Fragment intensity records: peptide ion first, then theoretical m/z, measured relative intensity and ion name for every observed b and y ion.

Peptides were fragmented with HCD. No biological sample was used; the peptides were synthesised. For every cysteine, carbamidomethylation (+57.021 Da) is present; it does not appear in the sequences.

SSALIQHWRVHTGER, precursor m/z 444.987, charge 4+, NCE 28
mz:801.934 ab:1 (y13(2+))
mz:766.416 ab:8 (y12(2+))
mz:709.874 ab:36 (y11(2+))
mz:698.358 ab:1 (y6)
mz:653.332 ab:47 (y10(2+))
mz:599.290 ab:2 (y5)
mz:589.302 ab:38 (y9(2+))
mz:563.969 ab:41 (y14(3+))
mz:540.291 ab:1 (b9(2+))
mz:534.959 ab:100 (y13(3+))
mz:520.773 ab:24 (y8(2+))
mz:511.280 ab:49 (y12(3+))
mz:473.585 ab:34 (y11(3+))
mz:462.240 ab:6 (b8(2+))
mz:462.231 ab:6 (y4)
mz:439.239 ab:1 (b11(3+))
mz:435.890 ab:5 (y10(3+))
mz:427.733 ab:6 (y7(2+))
mz:393.204 ab:5 (y9(3+))
mz:361.183 ab:2 (y3)
mz:359.193 ab:1 (b4)
mz:304.162 ab:1 (y2)
mz:300.148 ab:1 (y5(2+))
mz:246.108 ab:3 (b3)
mz:231.619 ab:1 (y4(2+))
mz:175.119 ab:4 (y1)
mz:175.071 ab:16 (b2)

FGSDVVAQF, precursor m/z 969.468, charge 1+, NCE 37
mz:676.330 ab:1 (b7)
mz:605.293 ab:2 (b6)
mz:506.225 ab:23 (b5)
mz:407.156 ab:100 (b4)
mz:365.182 ab:2 (y3)
mz:294.145 ab:6 (y2)
mz:292.129 ab:25 (b3)
mz:205.097 ab:43 (b2)
mz:166.086 ab:6 (y1)

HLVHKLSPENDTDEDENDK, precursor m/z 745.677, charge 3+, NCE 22
mz:1049.482 ab:43 (y18(2+))
mz:992.940 ab:100 (y17(2+))
mz:965.369 ab:20 (y8)
mz:943.406 ab:49 (y16(2+))
mz:865.903 ab:18 (b15(2+))
mz:815.489 ab:19 (b7)
mz:754.287 ab:19 (y13(2+))
mz:710.771 ab:47 (y12(2+))
mz:686.354 ab:20 (b12(2+))
mz:578.317 ab:14 (b10(2+))
mz:521.296 ab:17 (b9(2+))
mz:408.248 ab:19 (b7(2+))
mz:350.219 ab:13 (b3)
mz:251.150 ab:57 (b2)
mz:147.113 ab:7 (y1)

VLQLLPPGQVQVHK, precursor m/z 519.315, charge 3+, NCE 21
mz:1102.637 ab:1 (y10)
mz:989.553 ab:9 (y9)
mz:892.500 ab:3 (y8)
mz:795.447 ab:1 (y7)
mz:738.426 ab:1 (y6)
mz:728.935 ab:2 (y13(2+))
mz:705.417 ab:1 (b13(2+))
mz:672.393 ab:32 (y12(2+))
mz:610.367 ab:1 (y5)
mz:608.364 ab:18 (y11(2+))
mz:567.386 ab:7 (b5)
mz:551.822 ab:25 (y10(2+))
mz:511.299 ab:1 (y4)
mz:495.280 ab:100 (y9(2+))
mz:454.302 ab:7 (b4)
mz:446.754 ab:2 (y8(2+))
mz:398.227 ab:1 (y7(2+))
mz:383.240 ab:1 (y3)
mz:369.716 ab:1 (y6(2+))
mz:341.218 ab:14 (b3)
mz:305.687 ab:1 (y5(2+))
mz:284.172 ab:1 (y2)
mz:213.160 ab:17 (b2)
mz:147.113 ab:1 (y1)

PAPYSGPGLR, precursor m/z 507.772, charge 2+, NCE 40
mz:917.484 ab:14 (y9)
mz:846.447 ab:71 (y8)
mz:749.394 ab:64 (y7)
mz:586.331 ab:100 (y6)
mz:499.299 ab:26 (y5)
mz:442.277 ab:12 (y4)
mz:423.727 ab:23 (y8(2+))
mz:288.203 ab:4 (y2)
mz:175.119 ab:35 (y1)
mz:169.097 ab:40 (b2)

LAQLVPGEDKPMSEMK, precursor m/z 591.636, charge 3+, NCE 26
mz:1248.560 ab:16 (y11)
mz:850.416 ab:2 (y7)
mz:830.408 ab:14 (y15(2+))
mz:794.889 ab:15 (y14(2+))
mz:730.860 ab:20 (y13(2+))
mz:722.321 ab:8 (y6)
mz:674.318 ab:26 (y12(2+))
mz:624.784 ab:100 (y11(2+))
mz:576.257 ab:5 (y10(2+))
mz:525.340 ab:5 (b5)
mz:426.271 ab:6 (b4)
mz:313.187 ab:15 (b3)
mz:278.153 ab:3 (y2)
mz:185.128 ab:14 (b2)
mz:147.113 ab:8 (y1)

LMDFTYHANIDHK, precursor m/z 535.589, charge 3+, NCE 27
mz:1098.533 ab:1 (y9)
mz:997.485 ab:2 (y8)
mz:834.422 ab:7 (y7)
mz:746.338 ab:49 (y12(2+))
mz:697.363 ab:7 (y6)
mz:680.818 ab:100 (y11(2+))
mz:626.326 ab:3 (y5)
mz:623.304 ab:18 (y10(2+))
mz:608.275 ab:2 (b5)
mz:549.770 ab:9 (y9(2+))
mz:512.283 ab:2 (y4)
mz:499.246 ab:4 (y8(2+))
mz:454.702 ab:1 (b7(2+))
mz:417.714 ab:5 (y7(2+))
mz:399.199 ab:3 (y3)
mz:360.159 ab:5 (b3)
mz:284.172 ab:20 (y2)
mz:245.132 ab:12 (b2)
mz:147.113 ab:7 (y1)

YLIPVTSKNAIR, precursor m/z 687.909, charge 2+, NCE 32
mz:1098.663 ab:6 (y10)
mz:985.579 ab:100 (y9)
mz:888.526 ab:7 (y8)
mz:789.458 ab:25 (y7)
mz:601.378 ab:2 (y5)
mz:549.835 ab:18 (y10(2+))
mz:493.293 ab:83 (y9(2+))
mz:473.283 ab:4 (y4)
mz:444.767 ab:4 (y8(2+))
mz:395.233 ab:9 (y7(2+))
mz:390.239 ab:4 (b3)
mz:277.155 ab:70 (b2)
mz:175.119 ab:14 (y1)

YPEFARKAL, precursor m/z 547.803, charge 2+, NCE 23
mz:963.505 ab:1 (b8)
mz:931.536 ab:8 (y8)
mz:892.468 ab:3 (b7)
mz:834.483 ab:26 (y7)
mz:705.441 ab:13 (y6)
mz:558.372 ab:6 (y5)
mz:537.234 ab:2 (b4)
mz:487.335 ab:2 (y4)
mz:482.256 ab:32 (b8(2+))
mz:466.272 ab:100 (y8(2+))
mz:446.737 ab:6 (b7(2+))
mz:417.745 ab:11 (y7(2+))
mz:390.166 ab:8 (b3)
mz:353.224 ab:1 (y6(2+))
mz:331.234 ab:1 (y3)
mz:261.123 ab:10 (b2)
mz:203.139 ab:2 (y2)
mz:132.102 ab:1 (y1)

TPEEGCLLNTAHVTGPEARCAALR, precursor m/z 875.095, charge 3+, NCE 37
mz:1213.089 ab:36 (y22(2+))
mz:1201.611 ab:9 (y11)
mz:1168.542 ab:6 (b22(2+))
mz:1148.568 ab:49 (y21(2+))
mz:1100.563 ab:7 (y10)
mz:1084.047 ab:73 (y20(2+))
mz:1055.536 ab:28 (y19(2+))
mz:1043.542 ab:5 (y9)
mz:975.521 ab:53 (y18(2+))
mz:918.979 ab:99 (y17(2+))
mz:862.436 ab:100 (y16(2+))
mz:817.446 ab:19 (y7)
mz:805.415 ab:46 (y15(2+))
mz:754.891 ab:43 (y14(2+))
mz:719.373 ab:47 (y13(2+))
mz:650.843 ab:22 (y12(2+))
mz:601.309 ab:30 (y11(2+))
mz:590.308 ab:14 (y5)
mz:550.785 ab:19 (y10(2+))
mz:457.193 ab:15 (b4)
mz:430.277 ab:6 (y4)
mz:409.227 ab:21 (y7(2+))
mz:359.240 ab:7 (y3)
mz:328.150 ab:43 (b3)
mz:288.203 ab:7 (y2)
mz:199.108 ab:78 (b2)
mz:175.119 ab:69 (y1)

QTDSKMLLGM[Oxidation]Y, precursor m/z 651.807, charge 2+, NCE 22
mz:1174.548 ab:11 (y10)
mz:1121.533 ab:7 (b10)
mz:1073.501 ab:44 (y9)
mz:974.498 ab:10 (b9)
mz:958.474 ab:28 (y8)
mz:917.476 ab:40 (b8)
mz:871.442 ab:9 (y7)
mz:804.392 ab:20 (b7)
mz:743.347 ab:14 (y6)
mz:691.308 ab:4 (b6)
mz:612.306 ab:14 (y5)
mz:587.778 ab:1 (y10(2+))
mz:561.270 ab:43 (b10(2+))
mz:560.267 ab:3 (b5)
mz:499.222 ab:49 (y4)
mz:487.752 ab:4 (b9(2+))
mz:479.740 ab:4 (y8(2+))
mz:432.173 ab:3 (b4)
mz:386.138 ab:100 (y3)
mz:345.140 ab:6 (b3)
mz:329.117 ab:33 (y2)
mz:230.114 ab:23 (b2)
mz:182.081 ab:40 (y1)

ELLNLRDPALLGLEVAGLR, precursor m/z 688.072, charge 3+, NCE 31
mz:1418.837 ab:1 (b13)
mz:1305.753 ab:11 (b12)
mz:1248.731 ab:6 (b11)
mz:1208.736 ab:2 (y12)
mz:1135.647 ab:36 (b10)
mz:1040.646 ab:6 (y10)
mz:1022.563 ab:36 (b9)
mz:951.526 ab:1 (b8)
mz:927.562 ab:28 (y9)
mz:910.541 ab:16 (y17(2+))
mz:854.473 ab:14 (b7)
mz:853.999 ab:12 (y16(2+))
mz:814.478 ab:100 (y8)
mz:796.978 ab:4 (y15(2+))
mz:774.443 ab:1 (b14(2+))
mz:757.457 ab:20 (y7)
mz:740.436 ab:3 (y14(2+))
mz:739.446 ab:2 (b6)
mz:709.922 ab:1 (b13(2+))
mz:653.380 ab:10 (b12(2+))
mz:644.373 ab:50 (y6)
mz:624.869 ab:3 (b11(2+))
mz:604.872 ab:1 (y12(2+))
mz:583.345 ab:2 (b5)
mz:568.327 ab:10 (b10(2+))
mz:515.330 ab:34 (y5)
mz:511.785 ab:14 (b9(2+))
mz:476.267 ab:1 (b8(2+))
mz:470.261 ab:2 (b4)
mz:464.285 ab:4 (y9(2+))
mz:416.262 ab:26 (y4)
mz:379.232 ab:2 (y7(2+))
mz:370.227 ab:1 (b6(2+))
mz:356.218 ab:2 (b3)
mz:345.224 ab:17 (y3)
mz:288.203 ab:2 (y2)
mz:243.134 ab:12 (b2)
mz:208.634 ab:1 (y4(2+))
mz:175.119 ab:6 (y1)

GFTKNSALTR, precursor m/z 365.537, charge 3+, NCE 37
mz:789.458 ab:2 (y7)
mz:661.363 ab:83 (y6)
mz:635.315 ab:3 (b6)
mz:547.320 ab:35 (y5)
mz:519.291 ab:1 (y9(2+))
mz:460.288 ab:25 (y4)
mz:395.233 ab:2 (y7(2+))
mz:389.251 ab:100 (y3)
mz:306.145 ab:2 (b3)
mz:276.167 ab:69 (y2)
mz:205.097 ab:12 (b2)
mz:195.129 ab:2 (y3(2+))
mz:175.119 ab:83 (y1)

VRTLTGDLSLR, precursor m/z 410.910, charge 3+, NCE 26
mz:943.521 ab:1 (b9)
mz:856.489 ab:2 (b8)
mz:761.415 ab:6 (y7)
mz:743.405 ab:63 (b7)
mz:660.367 ab:38 (y6)
mz:628.378 ab:15 (b6)
mz:603.346 ab:18 (y5)
mz:571.356 ab:15 (b5)
mz:566.328 ab:3 (y10(2+))
mz:488.319 ab:45 (y4)
mz:472.264 ab:1 (b9(2+))
mz:470.309 ab:37 (b4)
mz:428.748 ab:1 (b8(2+))
mz:381.211 ab:2 (y7(2+))
mz:375.235 ab:100 (y3)
mz:372.206 ab:7 (b7(2+))
mz:357.224 ab:10 (b3)
mz:330.687 ab:1 (y6(2+))
mz:314.692 ab:2 (b6(2+))
mz:302.177 ab:1 (y5(2+))
mz:288.203 ab:18 (y2)
mz:286.182 ab:9 (b5(2+))
mz:256.177 ab:4 (b2)
mz:244.663 ab:7 (y4(2+))
mz:235.658 ab:1 (b4(2+))
mz:188.121 ab:2 (y3(2+))
mz:175.119 ab:10 (y1)